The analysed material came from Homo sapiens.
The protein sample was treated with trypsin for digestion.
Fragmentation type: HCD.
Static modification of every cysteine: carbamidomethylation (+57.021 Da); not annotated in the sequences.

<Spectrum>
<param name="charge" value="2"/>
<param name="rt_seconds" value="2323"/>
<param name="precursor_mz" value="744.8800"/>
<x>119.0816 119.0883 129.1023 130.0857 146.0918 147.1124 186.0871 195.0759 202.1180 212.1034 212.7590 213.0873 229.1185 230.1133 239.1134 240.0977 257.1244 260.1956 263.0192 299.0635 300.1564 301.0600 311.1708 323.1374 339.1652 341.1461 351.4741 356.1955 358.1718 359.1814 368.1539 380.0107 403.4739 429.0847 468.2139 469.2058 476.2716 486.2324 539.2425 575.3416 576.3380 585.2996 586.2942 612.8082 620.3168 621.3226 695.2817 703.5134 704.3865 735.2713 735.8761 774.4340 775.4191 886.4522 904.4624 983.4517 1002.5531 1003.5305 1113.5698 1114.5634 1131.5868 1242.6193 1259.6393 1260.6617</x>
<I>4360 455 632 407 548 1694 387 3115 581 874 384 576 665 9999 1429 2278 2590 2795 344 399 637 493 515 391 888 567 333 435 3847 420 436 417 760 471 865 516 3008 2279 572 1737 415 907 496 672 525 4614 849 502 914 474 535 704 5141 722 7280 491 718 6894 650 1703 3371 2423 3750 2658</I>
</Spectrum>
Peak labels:
230.1133	b2
904.4624	y8
1003.5305	y9
775.4191	y7
621.3226	y11-18(2+)
358.1718	b3
1259.6393	y11
1131.5868	y10
476.2716	y4
260.1956	y2
257.1244	QQ internal
1242.6193	y11-17
486.2324	b4
575.3416	y5
1114.5634	y10-17
147.1124	y1
704.3865	y6
585.2996	b5
212.1034	b2-18
886.4522	y8-18
229.1185	VE internal
1113.5698	y10-18
300.1564	VEA internal
129.1023	y1-18
202.1180	a2
213.0873	b2-17
341.1461	b3-17
735.8761	prec-18(2+)
469.2058	b4-17
356.1955	QQV internal
130.0857	y1-17
Candidate: TQQQVEAEVTN[Deamidated]IK
Confidence: 99%
Other possibilities: n/a
Mods: deamidation on N11; Elemental formula: C62H105N17O25; Calculated monoisotopic mass: 1487.7468 Da; Mass error: -0.9 ppm; From protein: COP9 signalosome complex subunit 7b (COPS7B, Q9H9Q2); Protein positions: 205-217